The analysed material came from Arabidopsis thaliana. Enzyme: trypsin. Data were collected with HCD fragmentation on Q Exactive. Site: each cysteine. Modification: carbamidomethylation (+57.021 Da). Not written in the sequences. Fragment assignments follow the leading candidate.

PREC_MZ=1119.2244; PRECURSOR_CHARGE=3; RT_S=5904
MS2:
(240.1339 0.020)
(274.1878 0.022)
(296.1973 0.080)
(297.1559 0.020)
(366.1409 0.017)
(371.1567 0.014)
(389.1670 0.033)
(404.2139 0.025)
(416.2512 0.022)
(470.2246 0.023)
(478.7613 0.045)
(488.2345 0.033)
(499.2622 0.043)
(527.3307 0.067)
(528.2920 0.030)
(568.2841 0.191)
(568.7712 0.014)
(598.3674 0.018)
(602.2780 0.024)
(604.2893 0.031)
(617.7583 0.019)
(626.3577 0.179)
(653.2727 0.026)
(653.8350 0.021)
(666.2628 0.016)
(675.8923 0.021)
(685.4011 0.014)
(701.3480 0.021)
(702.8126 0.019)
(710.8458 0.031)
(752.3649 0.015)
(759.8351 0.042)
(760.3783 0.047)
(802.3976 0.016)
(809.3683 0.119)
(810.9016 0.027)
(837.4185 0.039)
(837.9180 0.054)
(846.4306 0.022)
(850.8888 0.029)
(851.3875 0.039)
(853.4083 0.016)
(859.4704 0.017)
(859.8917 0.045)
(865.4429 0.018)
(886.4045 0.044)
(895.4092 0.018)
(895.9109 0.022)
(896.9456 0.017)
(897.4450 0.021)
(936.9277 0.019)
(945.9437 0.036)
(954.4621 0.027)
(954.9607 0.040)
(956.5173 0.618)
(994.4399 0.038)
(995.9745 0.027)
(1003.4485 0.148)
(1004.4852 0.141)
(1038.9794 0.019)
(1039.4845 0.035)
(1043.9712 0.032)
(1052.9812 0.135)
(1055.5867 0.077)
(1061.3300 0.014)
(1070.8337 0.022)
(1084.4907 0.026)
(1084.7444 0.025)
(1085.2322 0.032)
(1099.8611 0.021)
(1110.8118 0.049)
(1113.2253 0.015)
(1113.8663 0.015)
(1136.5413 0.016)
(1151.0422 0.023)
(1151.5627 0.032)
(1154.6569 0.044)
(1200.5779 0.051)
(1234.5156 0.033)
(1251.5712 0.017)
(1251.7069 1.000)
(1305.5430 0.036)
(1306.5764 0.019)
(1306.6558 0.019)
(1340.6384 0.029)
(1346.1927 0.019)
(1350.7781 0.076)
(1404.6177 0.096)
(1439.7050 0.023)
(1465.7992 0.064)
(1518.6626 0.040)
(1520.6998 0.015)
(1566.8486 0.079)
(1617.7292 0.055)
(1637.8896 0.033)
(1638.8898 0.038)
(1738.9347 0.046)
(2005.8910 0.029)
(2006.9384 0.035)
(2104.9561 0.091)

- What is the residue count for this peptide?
  Length: 33 residues.

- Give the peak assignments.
  * 274.19 = y2
* 296.20 = int(VPV)
* 389.17 = int(TATD)
* 478.76 = y10^2
* 499.26 = b4
* 527.33 = y5
* 528.29 = y11^2
* 568.28 = b5-H3PO4
* 568.77 = b11-H3PO4^2
* 598.37 = y6
* 604.29 = b12-H3PO4^2
* 617.76 = b11^2
* 626.36 = y13^2
* 653.27 = b12^2
* 666.26 = b5
* 675.89 = y14^2
* 685.40 = y7
* 702.81 = b13^2
* 710.85 = b14-H3PO4^2
* 759.84 = b14^2
* 760.38 = b15-H3PO4^2
* 809.37 = b15^2
* 810.90 = b16-H3PO4^2
* 850.89 = b16-H2O^2
* 851.39 = b16-H2O^2 isotope
* 859.47 = y9
* 859.89 = b16^2
* 886.40 = b17-H2O^2
* 895.41 = b17^2
* 895.91 = b17^2 isotope
* 896.95 = b18-H3PO4^2
* 897.45 = b18-H3PO4^2 isotope
* 936.93 = b18-H2O^2
* 945.94 = b18^2
* 954.46 = b19-H3PO4^2
* 954.96 = b19-H3PO4^2 isotope
* 956.52 = y10
* 994.44 = b19-H2O^2
* 1003.45 = b19^2
* 1043.97 = b20-H2O^2
* 1052.98 = b20^2
* 1055.59 = y11
* 1113.23 = precursor-H2O^3
* 1136.54 = b11-H3PO4
* 1151.04 = b22^2
* 1154.66 = y12
* 1200.58 = b23^2
* 1234.52 = b11
* 1251.71 = y13
* 1305.54 = b12
* 1350.78 = y14
* 1404.62 = b13
* 1465.80 = y15
* 1518.66 = b14
* 1566.85 = y16
* 1617.73 = b15
* 1637.89 = y17
* 1638.89 = y17 isotope
* 1738.93 = y18
* 2005.89 = b19
* 2104.96 = b20

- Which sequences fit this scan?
  NRDLS[+79.9663]PPSTADAVNVTATDVPVVPSSSAPGVVR
ID confidence: confident, 98%